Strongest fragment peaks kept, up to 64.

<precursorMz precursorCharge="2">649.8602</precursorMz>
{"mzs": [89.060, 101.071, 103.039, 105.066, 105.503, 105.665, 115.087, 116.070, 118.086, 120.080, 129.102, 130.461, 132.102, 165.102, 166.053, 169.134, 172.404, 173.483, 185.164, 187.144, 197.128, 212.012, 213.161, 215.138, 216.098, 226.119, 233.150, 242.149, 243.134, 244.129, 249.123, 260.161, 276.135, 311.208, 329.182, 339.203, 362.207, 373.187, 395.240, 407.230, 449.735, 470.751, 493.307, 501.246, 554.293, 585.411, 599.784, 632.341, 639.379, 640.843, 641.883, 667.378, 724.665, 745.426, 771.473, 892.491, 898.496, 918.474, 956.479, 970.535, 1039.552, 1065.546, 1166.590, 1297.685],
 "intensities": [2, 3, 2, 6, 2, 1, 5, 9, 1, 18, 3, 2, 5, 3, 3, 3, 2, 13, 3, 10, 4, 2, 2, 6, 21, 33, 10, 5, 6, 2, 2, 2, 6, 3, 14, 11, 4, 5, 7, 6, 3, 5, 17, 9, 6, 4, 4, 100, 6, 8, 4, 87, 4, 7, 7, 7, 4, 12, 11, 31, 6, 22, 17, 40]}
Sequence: SQLPQIPQFQL
Match confidence: confident
Other candidates: none in contention
PTMs: none | Elemental formula: C60H95N15O17 | Theoretical neutral mass: 1297.7030 Da | Explained intensity: 59% | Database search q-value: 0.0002 | From protein: Trinucleotide repeat-containing gene 6B protein (TNRC6B, Q9UPQ9) | Protein positions: 1270-1280 | Protein's organism: Homo sapiens | Neutral mass: 1297.706 Da
Explained peaks: y5 (632.341) | b6 (667.378) | internal PQ (226.119) | y8 (970.535) | b2 (216.098) | imm F (120.080) | b3 (329.182) | internal QLP (339.203) | internal PQFQ (501.246) | y6 (745.426) | b8 (892.491) | b9 (1039.552) | a6 (639.379) | y2-NH3 (243.134) | internal QF (276.135) | b5 (554.293) | y3 (407.230) | internal PQF (373.187) | y2-H2O (242.149) | y1 (132.102) | imm Q (101.071) | y2 (260.161)

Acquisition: Sample source (organism): Homo sapiens. Sample details: run type: fraction series; strain: SK-N-MC expressing HLA-A*02:01; material: cells; health: Ewing sarcoma; treatment: untreated; extract: HLA class I peptides (bb7.2 immunoprecipitation); fraction: 4. No digest: the peptides were measured without adding a protease. MS used: Orbitrap Fusion.